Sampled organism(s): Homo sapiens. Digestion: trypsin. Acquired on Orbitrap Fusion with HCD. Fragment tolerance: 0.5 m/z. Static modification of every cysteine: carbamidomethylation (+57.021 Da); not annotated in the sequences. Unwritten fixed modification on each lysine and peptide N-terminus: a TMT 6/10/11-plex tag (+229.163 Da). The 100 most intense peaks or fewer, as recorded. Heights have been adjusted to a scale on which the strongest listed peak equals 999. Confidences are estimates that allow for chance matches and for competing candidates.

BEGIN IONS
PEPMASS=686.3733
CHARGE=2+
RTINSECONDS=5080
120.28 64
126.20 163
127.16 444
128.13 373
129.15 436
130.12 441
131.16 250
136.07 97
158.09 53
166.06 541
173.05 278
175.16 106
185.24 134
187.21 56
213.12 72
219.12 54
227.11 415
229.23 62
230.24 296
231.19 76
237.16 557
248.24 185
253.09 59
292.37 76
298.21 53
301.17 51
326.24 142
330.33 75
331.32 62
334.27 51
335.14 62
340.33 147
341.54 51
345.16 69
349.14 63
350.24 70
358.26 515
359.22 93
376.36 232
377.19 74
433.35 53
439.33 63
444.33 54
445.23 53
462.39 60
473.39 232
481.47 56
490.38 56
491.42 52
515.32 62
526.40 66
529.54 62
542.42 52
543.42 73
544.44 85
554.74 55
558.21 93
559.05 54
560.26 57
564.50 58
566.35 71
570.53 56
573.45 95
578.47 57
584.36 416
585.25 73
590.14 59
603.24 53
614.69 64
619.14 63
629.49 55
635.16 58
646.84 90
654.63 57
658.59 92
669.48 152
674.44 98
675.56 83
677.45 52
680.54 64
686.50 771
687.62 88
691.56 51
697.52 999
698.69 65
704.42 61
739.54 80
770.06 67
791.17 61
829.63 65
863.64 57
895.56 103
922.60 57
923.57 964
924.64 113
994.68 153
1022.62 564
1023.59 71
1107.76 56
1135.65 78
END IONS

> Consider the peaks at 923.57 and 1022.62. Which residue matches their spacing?
With a residue mass of 99.07, valine (V) matches the gap of 99.05.

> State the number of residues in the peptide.
10 amino acid residues.

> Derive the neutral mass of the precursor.
First m/z − 1.00728, then × 2: 1370.732 Da.

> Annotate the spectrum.
y_1 +M(ox) at 166.06 | y_2 +A at 237.16 | y_3 +I at 350.24 | b_1 +Q at 358.26 | b_3 +PE at 584.36 | b_4 +L at 697.52 | b_6 +PE at 923.57 | b_7 +V at 1022.62 | b_8 +I at 1135.65 | y_2-H2O at 219.12 | y_5-H2O at 560.26 | b_3-H2O at 566.35 | b_4-NH3 at 680.54 | a_1 at 330.33 | a_4 at 669.48 | a_6 at 895.56 | b_1 M+1 at 359.22 | b_3 M+1 at 585.25 | b_4 M+1 at 698.69 | b_6 M+1 at 924.64 | b_7 M+1 at 1023.59

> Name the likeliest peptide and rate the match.
QPELPEVIAM(ox)
Reliability: 99%